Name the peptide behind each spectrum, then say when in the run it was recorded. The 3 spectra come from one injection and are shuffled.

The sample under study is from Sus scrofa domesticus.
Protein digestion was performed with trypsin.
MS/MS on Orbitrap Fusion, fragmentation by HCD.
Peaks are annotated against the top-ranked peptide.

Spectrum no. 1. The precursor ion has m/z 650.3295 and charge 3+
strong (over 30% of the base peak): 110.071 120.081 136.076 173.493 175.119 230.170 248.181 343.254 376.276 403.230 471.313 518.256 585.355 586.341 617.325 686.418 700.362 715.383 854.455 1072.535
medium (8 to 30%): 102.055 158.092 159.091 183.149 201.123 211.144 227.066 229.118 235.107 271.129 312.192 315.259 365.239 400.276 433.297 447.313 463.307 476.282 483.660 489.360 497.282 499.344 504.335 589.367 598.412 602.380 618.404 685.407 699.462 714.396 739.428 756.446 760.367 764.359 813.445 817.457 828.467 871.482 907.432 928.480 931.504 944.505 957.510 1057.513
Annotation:
m/z 102.06: imm(E)
m/z 158.09: y1-NH3
m/z 175.12: y1
m/z 230.17: intact tag
m/z 315.26: a1
m/z 343.25: b1
m/z 403.23: y3
m/z 471.31: b2
m/z 518.26: y4
m/z 586.34: b3
m/z 617.33: y5
m/z 700.36: y6-CH4SO
m/z 715.38: b4
m/z 764.36: y6
m/z 813.45: y7-CH4SO
m/z 828.47: b5
m/z 957.51: b6
m/z 1057.51: y9-CH4SO
m/z 1072.54: b7
Leading candidate: (tmt)-LQN(deam)EIEDLM(ox)VDVER
ID confidence: 95%
tR = 155.9 min

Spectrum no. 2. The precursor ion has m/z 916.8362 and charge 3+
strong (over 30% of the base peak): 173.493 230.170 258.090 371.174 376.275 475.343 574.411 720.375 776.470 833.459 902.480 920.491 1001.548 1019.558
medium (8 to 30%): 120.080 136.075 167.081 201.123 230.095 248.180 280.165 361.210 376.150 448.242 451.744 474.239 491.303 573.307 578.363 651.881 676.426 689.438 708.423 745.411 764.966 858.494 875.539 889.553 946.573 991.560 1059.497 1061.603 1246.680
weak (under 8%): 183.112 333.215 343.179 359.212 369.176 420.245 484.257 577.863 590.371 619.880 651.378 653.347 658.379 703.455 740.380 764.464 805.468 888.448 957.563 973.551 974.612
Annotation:
m/z 120.08: imm(F)
m/z 183.11: internal LS-H2O
m/z 201.12: internal LS
m/z 230.10: internal PC(cam)-CO
m/z 230.17: intact tag
m/z 258.09: internal PC(cam)
m/z 359.21: b1
m/z 371.17: internal PC(cam)I
m/z 376.28: y1
m/z 474.24: b2
m/z 475.34: y2
m/z 484.26: internal PC(cam)IL
m/z 573.31: b3
m/z 574.41: y3
m/z 689.44: y4
m/z 720.38: b4
m/z 776.47: y5
m/z 805.47: a5
m/z 833.46: b5
m/z 889.55: y6
m/z 902.48: b6-H2O
m/z 920.49: b6
m/z 946.57: y7
m/z 991.56: a7
m/z 1001.55: b7-H2O
m/z 1019.56: b7
m/z 1061.60: y8
m/z 1246.68: y10
Leading candidate: (tmt)-EDVFLSVPC(cam)ILGQN(deam)GISDVVK(tmt)
ID confidence: 99%
tR = 291.1 min

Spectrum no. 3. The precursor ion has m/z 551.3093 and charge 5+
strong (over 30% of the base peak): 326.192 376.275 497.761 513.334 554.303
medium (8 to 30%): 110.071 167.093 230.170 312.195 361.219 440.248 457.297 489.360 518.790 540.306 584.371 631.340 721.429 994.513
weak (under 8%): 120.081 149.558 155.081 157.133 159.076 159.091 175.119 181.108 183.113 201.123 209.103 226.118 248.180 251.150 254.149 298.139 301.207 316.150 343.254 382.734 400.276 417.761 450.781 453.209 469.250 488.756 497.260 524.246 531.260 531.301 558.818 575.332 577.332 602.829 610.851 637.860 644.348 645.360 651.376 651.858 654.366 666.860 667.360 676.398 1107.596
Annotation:
m/z 110.07: imm(H)
m/z 155.08: internal PG
m/z 159.08: internal SA
m/z 181.11: internal HA-CO
m/z 183.11: internal LS-H2O
m/z 201.12: internal LS
m/z 209.10: internal HA
m/z 226.12: internal PGA
m/z 230.17: intact tag
m/z 251.15: internal LH
m/z 298.14: internal LSD-H2O
m/z 301.21: b1
m/z 316.15: internal LSD
m/z 326.19: b4^2
m/z 361.22: y4^2
m/z 376.28: y1
m/z 382.73: b5^2
m/z 400.28: b2
m/z 417.76: y5^2
m/z 440.25: b6^2
m/z 453.21: internal SDLH
m/z 457.30: b3
m/z 488.76: b7-H2O^2
m/z 497.76: b7^2
m/z 513.33: y2
m/z 518.79: y7^2
m/z 554.30: b8^2
m/z 575.33: y8^2
m/z 584.37: y3
m/z 602.83: b9^2
m/z 610.85: y9^2
m/z 631.34: b10^2
m/z 645.36: y10-H2O^2
m/z 651.38: b4
m/z 654.37: y10^2
m/z 666.86: b11^2
m/z 667.36: b11^2 iso1
m/z 721.43: y4
m/z 994.51: b7
m/z 1107.60: b8
Leading candidate: (tmt)-AVGH(cam)LDDLPGALSALSDLHAHK(tmt)
ID confidence: 90%
tR = 146.6 min